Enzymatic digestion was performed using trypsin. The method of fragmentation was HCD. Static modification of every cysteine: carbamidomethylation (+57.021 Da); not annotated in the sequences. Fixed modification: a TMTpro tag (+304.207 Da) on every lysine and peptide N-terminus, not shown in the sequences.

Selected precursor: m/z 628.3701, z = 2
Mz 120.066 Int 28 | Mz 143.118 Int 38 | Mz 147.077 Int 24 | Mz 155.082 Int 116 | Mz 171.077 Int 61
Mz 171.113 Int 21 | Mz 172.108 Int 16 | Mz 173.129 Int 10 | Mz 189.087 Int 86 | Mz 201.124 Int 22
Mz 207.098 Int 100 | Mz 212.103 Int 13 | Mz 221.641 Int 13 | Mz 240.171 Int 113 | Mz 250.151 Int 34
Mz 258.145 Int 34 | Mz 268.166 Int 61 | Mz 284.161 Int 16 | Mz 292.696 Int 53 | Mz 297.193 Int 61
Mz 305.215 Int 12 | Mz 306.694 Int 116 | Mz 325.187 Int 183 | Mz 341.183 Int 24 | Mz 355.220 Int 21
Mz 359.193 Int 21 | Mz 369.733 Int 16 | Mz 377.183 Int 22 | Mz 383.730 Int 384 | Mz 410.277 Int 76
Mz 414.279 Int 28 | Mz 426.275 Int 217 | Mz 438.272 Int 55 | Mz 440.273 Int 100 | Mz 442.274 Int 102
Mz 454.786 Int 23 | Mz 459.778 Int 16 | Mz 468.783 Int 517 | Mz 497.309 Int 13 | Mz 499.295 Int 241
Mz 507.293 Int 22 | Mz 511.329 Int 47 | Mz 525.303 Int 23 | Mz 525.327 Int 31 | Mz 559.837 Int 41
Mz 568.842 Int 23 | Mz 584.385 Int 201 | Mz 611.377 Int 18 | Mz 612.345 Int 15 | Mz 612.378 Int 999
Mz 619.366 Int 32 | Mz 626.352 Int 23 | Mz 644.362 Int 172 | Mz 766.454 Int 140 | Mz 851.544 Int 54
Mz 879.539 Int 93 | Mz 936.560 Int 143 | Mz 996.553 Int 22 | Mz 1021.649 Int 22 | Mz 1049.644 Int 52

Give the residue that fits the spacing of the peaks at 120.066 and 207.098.
The observed gap, 87.032, agrees with the residue mass of serine (S), 87.032.

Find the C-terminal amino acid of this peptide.
T (threonine).

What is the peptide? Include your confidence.
HGLPGIGLST (confidence 99%)

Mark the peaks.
{"y1": 120.066, "internal GL-CO": 143.118, "internal PG": 155.082, "internal GL": 171.113, "internal LS-CO": 173.129, "y2-H2O": 189.087, "internal LS": 201.124, "y2": 207.098, "internal GLS": 258.145, "internal GLP": 268.166, "whole tag": 305.215, "internal GLPG": 325.187, "y4-H2O": 359.193, "b5++": 383.730, "a1": 414.279, "internal PGIGL": 438.272, "b6++": 440.273, "b1": 442.274, "b7-H2O++": 459.778, "b7++": 468.783, "b2": 499.295, "internal PGIGLS": 525.303, "b8++": 525.327, "b9-H2O++": 559.837, "b9++": 568.842, "a3": 584.385, "b3": 612.378, "precursor-H2O++": 619.366, "y7-H2O": 626.352, "y7": 644.362, "b5": 766.454, "a6": 851.544, "b6": 879.539, "b7": 936.560, "a8": 1021.649, "b8": 1049.644}

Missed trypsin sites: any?
No missed cleavages.

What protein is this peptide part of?
Ryanodine receptor 2 (Ryr2, E9Q401), residues 1747 to 1756.

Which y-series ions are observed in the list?
y1, y2 and y7.